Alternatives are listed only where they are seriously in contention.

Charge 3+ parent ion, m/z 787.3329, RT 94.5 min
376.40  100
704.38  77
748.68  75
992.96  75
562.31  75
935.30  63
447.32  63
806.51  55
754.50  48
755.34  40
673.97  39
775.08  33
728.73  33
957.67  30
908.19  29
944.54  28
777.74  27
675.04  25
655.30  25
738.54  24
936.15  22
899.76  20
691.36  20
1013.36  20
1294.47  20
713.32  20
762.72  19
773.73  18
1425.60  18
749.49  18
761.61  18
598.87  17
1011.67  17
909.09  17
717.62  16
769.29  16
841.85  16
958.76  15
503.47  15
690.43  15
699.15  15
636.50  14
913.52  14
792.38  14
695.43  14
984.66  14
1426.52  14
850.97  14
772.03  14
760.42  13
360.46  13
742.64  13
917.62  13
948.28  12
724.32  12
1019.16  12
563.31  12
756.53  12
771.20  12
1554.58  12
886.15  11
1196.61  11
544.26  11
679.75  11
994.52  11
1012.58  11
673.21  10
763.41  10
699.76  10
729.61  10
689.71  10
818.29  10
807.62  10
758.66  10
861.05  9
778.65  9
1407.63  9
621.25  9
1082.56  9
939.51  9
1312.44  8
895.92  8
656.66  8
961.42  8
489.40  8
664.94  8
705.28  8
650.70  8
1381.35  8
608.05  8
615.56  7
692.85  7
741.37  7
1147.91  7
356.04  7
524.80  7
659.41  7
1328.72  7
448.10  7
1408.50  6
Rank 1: [+229.1629]-ESSDS[+79.9663]TNT[+79.9663]TIEDEDAK[+229.1629] - 0.25; [+229.1629]-ESS[+79.9663]DSTNT[+79.9663]TIEDEDAK[+229.1629] - 0.15; [+229.1629]-ES[+79.9663]S[+79.9663]DSTNTTIEDEDAK[+229.1629] - 0.10; [+229.1629]-ES[+79.9663]SDSTNT[+79.9663]TIEDEDAK[+229.1629] - 0.10; other - 0.40
Localization is not certain.
Measured neutral mass: 2358.977 Da
Labelled peaks, taking the likeliest candidate:
mz,ion
376.40,y1
447.32,y2
524.80,y7(2+)
562.31,y3
563.31,y3 iso1
608.05,b9-98(2+)
673.97,y10-98(2+)
691.36,y4
704.38,b10-18(2+)
713.32,b10(2+)
728.73,b11-98(2+)
754.50,precursor-98(3+)
773.73,y11(2+)
777.74,b11(2+)
806.51,y5
807.62,y5 iso1
818.29,b6-98
850.97,b13-98(2+)
899.76,b13(2+)
935.30,y6
936.15,y6 iso1
957.67,b14(2+) or y14(2+)
992.96,b15(2+)
1013.36,b7-17
1312.44,b9
1425.60,b10
1426.52,b10 iso1
1554.58,b11

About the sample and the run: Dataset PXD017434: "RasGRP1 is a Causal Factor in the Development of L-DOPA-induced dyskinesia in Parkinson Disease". Sample species: Mus musculus. Sample details: material: striatum; treatment: L-DOPA; extract: phosphopeptide enrichment (Fe-NTA). The proteins had been digested by trypsin. Mass spectrometer: Orbitrap Fusion. Fragmentation method: CID. Fragment tolerance: 0.5 m/z.